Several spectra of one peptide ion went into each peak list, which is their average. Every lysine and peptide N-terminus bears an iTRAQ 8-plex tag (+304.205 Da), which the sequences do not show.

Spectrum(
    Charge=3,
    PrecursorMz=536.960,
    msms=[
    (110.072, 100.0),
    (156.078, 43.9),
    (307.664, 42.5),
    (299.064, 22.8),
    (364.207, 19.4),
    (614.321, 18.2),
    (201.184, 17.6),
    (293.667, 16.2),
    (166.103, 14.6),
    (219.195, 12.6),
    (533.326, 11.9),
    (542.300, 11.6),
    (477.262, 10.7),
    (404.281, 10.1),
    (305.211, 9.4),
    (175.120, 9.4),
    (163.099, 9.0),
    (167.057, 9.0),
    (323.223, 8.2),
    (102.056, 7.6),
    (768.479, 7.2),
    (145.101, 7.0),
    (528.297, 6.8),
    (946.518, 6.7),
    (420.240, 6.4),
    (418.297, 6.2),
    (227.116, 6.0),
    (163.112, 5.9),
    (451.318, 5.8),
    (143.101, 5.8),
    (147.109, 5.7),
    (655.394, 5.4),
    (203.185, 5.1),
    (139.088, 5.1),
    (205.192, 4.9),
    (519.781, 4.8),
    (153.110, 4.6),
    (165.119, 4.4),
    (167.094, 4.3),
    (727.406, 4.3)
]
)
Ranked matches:
1) VELENGHVVTAH, very strong
Mods: only the fixed ones
Formula: C63[13C]7H113N20[15N]O22
Calculated monoisotopic mass: 1607.8574 Da
Intensity explained: 41%
Bonds covered: 6 of 11
Protein match: Translation initiation factor IF-1 (infA, P69222)
Protein positions: 24-35
Stretches of unproven order: L3-G6, V8-T10
Annotated peaks: 110.07 [immonium H]; 156.08 [y1]; 533.33 [b2]; 542.30 [b7^2+]; 404.28 [b1]; 305.21 [intact tag]; 102.06 [immonium E]; 946.52 [b6]; 227.12 [y2]; 727.41 [b11^2+]

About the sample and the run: This one is from Escherichia coli. Fragmentation | HCD.